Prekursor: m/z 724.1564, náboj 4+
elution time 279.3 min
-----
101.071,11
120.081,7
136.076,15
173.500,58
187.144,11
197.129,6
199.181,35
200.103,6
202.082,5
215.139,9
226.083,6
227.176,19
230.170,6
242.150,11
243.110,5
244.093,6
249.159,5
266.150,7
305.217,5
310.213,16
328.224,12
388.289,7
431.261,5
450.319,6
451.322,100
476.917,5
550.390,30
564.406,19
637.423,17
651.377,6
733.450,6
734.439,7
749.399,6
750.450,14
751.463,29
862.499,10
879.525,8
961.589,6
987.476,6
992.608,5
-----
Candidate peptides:
  IITITGTQDQIQNAQYLLQNSVK[+304.2071] [probable]
PTMs: a TMTpro tag on K23
Precursor error: +2.9 ppm
Protein match: Heterogeneous nuclear ribonucleoprotein K (Hnrnpk, P61979)
Position in protein: 434-456
Organism: Mus musculus
Observed mass: 2892.596 Da
Order taken from the database: I4-L17
Identified fragments:
| m/z | ion |
|---|---|
| 101.071 | imm Q |
| 136.076 | imm Y |
| 187.144 | internal IT-CO |
| 197.129 | internal IT-H2O |
| 199.181 | a2+ |
| 200.103 | internal AQ |
| 202.082 | internal NS |
| 215.139 | internal IT |
| 227.176 | b2+ |
| 242.150 | internal QI |
| 243.110 | internal QN |
| 244.093 | internal QD |
| 305.217 | cleaved tag |
| 310.213 | b3-H2O+ |
| 328.224 | b3+ |
| 431.261 | y5-H2O++ |
| 451.322 | y1+ |
| 550.390 | y2+ |
| 637.423 | y3+ |
| 733.450 | y4-H2O+ |
| 751.463 | y4+ |
| 862.499 | y5-NH3+ |
| 879.525 | y5+ |
| 992.608 | y6+ |

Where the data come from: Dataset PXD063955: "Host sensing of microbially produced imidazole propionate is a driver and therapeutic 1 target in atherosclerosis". The sample analysed here came from Mus musculus. enzyme=trypsin. Run on Orbitrap Fusion, fragmented with HCD.